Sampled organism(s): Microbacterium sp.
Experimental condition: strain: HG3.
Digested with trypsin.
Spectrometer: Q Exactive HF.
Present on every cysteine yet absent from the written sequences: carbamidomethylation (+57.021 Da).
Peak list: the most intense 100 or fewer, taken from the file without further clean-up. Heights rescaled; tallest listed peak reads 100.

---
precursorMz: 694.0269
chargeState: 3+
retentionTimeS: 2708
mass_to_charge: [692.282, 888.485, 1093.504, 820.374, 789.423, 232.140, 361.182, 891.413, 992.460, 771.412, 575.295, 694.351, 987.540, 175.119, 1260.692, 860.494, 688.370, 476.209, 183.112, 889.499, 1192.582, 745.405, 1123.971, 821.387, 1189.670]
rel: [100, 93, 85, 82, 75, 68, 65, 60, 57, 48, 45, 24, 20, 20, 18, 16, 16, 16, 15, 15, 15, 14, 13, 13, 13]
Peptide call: VRGFDITVVTTAKTDDEGR (almost certain, 99%)
Formula: C88H146N26O32
Precursor mass error: -0.4 ppm
Bond coverage: 13 of 18
Protein: 50S ribosomal protein L5 (rplE, A0ACD4B3S2)
Neutral mass: 2079.059 Da
Order not fixed by the main ion series: V1-D5, T14-D15
Ion assignments: 175.119 y1, 232.140 y2, 361.182 y3, 476.209 y4, 575.295 b5, 688.370 b6, 692.282 y6, 771.412 b7-H2O, 789.423 b7, 820.374 y7, 860.494 a8, 888.485 b8, 891.413 y8, 992.460 y9, 1093.504 y10, 1189.670 b11, 1192.582 y11, 1260.692 b12